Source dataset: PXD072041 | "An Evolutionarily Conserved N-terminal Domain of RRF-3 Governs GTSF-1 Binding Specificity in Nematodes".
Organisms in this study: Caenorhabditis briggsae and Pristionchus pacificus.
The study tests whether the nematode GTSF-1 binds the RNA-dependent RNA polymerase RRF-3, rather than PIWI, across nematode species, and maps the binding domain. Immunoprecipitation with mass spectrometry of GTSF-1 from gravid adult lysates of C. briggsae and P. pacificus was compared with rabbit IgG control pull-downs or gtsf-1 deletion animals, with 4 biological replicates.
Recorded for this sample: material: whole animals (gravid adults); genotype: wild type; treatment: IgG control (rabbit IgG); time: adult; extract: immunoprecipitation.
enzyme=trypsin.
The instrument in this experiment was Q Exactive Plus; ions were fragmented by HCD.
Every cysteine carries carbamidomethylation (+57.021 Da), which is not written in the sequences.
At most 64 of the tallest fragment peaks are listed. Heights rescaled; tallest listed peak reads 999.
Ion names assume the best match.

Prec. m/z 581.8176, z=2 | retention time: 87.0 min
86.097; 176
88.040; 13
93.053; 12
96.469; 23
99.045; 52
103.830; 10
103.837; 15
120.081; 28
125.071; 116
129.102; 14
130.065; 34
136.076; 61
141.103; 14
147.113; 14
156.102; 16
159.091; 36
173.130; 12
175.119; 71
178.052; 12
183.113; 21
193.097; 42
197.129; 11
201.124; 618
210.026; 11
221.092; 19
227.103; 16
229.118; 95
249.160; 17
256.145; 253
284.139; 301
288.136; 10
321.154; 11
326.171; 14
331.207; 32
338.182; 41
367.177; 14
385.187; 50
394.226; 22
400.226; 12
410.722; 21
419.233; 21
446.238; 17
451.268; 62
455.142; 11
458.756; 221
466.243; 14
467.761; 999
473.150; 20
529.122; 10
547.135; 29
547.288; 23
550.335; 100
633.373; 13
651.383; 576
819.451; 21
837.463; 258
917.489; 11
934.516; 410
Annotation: 175.119 = y1, 338.182 = y2, 451.268 = y3, 550.335 = y4, 651.383 = y5, 837.463 = y6, 419.233 = y6^2+, 934.516 = y7, 467.761 = y7^2+, 229.118 = b2, 326.171 = b3, 321.154 = y2-NH3, 633.373 = y5-H2O, 819.451 = y6-H2O, 410.722 = y6-NH3^2+, 917.489 = y7-NH3, 458.756 = y7-H2O^2+, 88.040 = a1, 201.124 = a2, 256.145 = int. PW-CO, 284.139 = int. PW, 288.136 = int. WT, 367.177 = int. PWT-H2O, 385.187 = int. PWT, 86.097 = immonium L/I, 136.076 = immonium Y, 159.091 = immonium W
Peptide call: DIPWTVLYR - 0.99
Modified residues: none
Bonds covered: 7 of 8
Protein match: Large ribosomal subunit protein eL24 (WBGene00096050, A0A454XUC7)
Position in protein: 48-56
Species: Pristionchus pacificus
Order not fixed by the main ion series: D1-I2